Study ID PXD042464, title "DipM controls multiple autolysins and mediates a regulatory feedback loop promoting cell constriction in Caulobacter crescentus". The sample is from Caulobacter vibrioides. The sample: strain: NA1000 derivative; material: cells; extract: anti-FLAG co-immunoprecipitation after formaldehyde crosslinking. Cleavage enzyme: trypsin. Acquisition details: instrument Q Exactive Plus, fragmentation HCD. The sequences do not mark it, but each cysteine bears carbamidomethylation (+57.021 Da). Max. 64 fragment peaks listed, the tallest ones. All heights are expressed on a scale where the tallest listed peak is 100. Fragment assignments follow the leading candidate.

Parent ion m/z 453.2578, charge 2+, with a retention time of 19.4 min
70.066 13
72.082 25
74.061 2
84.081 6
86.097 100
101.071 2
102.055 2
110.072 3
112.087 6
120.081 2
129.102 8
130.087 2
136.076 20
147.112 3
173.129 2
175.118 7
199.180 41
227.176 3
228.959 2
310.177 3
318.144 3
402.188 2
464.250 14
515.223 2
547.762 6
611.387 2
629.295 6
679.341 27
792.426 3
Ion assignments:
- 147.112: y1
- 310.177: y2
- 464.250: y4
- 679.341: y7
- 792.426: y8
- 227.176: b2
- 129.102: y1-H2O
- 130.087: y1-NH3
- 199.180: a2
- 318.144: internal-PGY
- 70.066: imm. P
- 74.061: imm. T
- 84.081: imm. K-NH3
- 86.097: imm. L/I
- 136.076: imm. Y
First choice: LIGGTPGYK
Confidence: near certain, 99%
Other contenders: none in contention
PTMs: none | Elemental formula: C42H68N10O12 | Monoisotopic mass: 904.5018 Da | Error: -0.9 ppm | Matched intensity: 78% | Cleavages seen: 5 of 8 | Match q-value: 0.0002 | Organism: Caulobacter vibrioides